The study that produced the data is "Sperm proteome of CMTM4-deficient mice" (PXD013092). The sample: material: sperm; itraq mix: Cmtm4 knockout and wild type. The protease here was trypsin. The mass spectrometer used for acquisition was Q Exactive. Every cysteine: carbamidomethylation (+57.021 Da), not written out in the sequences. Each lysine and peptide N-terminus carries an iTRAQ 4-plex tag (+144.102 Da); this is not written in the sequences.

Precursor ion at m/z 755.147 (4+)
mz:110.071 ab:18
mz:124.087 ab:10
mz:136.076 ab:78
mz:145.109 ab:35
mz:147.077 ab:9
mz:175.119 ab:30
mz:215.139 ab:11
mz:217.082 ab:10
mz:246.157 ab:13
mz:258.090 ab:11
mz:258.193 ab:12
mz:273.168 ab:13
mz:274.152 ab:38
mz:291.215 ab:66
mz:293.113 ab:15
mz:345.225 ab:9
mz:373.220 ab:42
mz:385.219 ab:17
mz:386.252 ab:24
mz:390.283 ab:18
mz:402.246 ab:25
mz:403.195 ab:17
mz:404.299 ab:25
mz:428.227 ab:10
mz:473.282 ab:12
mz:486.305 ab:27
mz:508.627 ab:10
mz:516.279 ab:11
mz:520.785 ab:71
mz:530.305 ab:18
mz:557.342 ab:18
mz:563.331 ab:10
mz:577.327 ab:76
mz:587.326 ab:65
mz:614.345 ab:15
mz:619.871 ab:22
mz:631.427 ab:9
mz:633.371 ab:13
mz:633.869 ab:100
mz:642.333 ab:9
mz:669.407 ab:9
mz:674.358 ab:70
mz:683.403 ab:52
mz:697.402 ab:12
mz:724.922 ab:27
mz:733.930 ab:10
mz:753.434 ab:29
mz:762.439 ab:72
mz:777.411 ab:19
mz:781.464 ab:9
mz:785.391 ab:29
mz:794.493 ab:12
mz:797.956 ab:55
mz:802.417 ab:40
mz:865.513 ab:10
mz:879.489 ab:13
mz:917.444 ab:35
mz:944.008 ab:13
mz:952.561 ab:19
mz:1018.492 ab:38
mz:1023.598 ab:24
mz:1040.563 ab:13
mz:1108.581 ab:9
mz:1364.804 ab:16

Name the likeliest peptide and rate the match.
EEIHKDLLVTGAYEITDQSGGAGGLR
Probability correct: 99%

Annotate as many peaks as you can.
633.87 -> b8++ | 136.08 -> imm Y | 577.33 -> b7++ | 762.44 -> b11++ | 520.79 -> b6++ | 674.36 -> y8 | 587.33 -> y7 | 797.96 -> b12++ | 683.40 -> b9++ | 802.42 -> y9 | 274.15 -> b1 | 1018.49 -> y11 | 145.11 -> cleaved tag | 917.44 -> y10 | 175.12 -> y1 | 753.43 -> b11-H2O++ | 785.39 -> y9-NH3 | 724.92 -> b10-H2O++ | 402.25 -> y4 | 530.31 -> y6 | 110.07 -> imm H | 385.22 -> b7+++ | 403.20 -> b2 | 293.11 -> YE internal | 246.16 -> a1 | 879.49 -> b13++ | 1040.56 -> b6 | 944.01 -> b14++ | 473.28 -> y5 | 516.28 -> b3 | 215.14 -> IT internal | 733.93 -> b10++ | 217.08 -> TD internal | 508.63 -> b11+++ | 345.23 -> y3 | 1108.58 -> b17++